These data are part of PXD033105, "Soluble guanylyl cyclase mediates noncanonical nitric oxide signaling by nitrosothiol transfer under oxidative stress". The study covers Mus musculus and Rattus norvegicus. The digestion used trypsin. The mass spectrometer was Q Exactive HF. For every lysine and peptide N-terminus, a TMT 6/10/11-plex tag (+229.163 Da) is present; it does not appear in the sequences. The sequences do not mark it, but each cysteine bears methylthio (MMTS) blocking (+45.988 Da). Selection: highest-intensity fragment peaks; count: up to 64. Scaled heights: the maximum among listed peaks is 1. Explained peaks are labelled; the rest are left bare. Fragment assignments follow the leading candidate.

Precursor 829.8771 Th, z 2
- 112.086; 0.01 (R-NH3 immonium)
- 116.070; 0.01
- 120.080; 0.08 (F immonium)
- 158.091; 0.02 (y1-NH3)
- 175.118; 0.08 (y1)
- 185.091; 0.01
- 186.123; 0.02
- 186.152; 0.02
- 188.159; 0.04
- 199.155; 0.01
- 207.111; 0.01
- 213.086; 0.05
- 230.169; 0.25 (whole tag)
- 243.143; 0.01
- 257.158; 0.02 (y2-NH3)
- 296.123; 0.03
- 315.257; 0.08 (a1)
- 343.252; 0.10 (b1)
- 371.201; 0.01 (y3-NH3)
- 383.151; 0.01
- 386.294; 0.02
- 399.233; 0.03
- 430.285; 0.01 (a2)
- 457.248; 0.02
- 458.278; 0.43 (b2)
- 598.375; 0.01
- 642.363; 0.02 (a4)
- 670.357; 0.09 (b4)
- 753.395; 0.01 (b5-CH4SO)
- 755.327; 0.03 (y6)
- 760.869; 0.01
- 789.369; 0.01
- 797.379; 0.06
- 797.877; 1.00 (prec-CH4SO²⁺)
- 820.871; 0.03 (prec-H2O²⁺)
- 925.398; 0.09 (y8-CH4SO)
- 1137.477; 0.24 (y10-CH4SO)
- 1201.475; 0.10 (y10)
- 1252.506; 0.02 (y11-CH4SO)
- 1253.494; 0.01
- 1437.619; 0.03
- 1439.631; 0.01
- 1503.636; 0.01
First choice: LDPDM(ox)SFCANVR [90%]
PTMs: oxidation on M5 | Elemental formula: C66[13C]4H112N17[15N]O22S3 | Precursor error: -4.1 ppm | Backbone bonds with an ion: 5 of 11 | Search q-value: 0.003 | Protein match: Procollagen-lysine,2-oxoglutarate 5-dioxygenase 1 (Plod1, Q63321) | Protein positions: 478-489 | Precursor neutral mass: 1657.740 Da | Order not shown by the fragments: P3-D4, M5-S6, F7-V11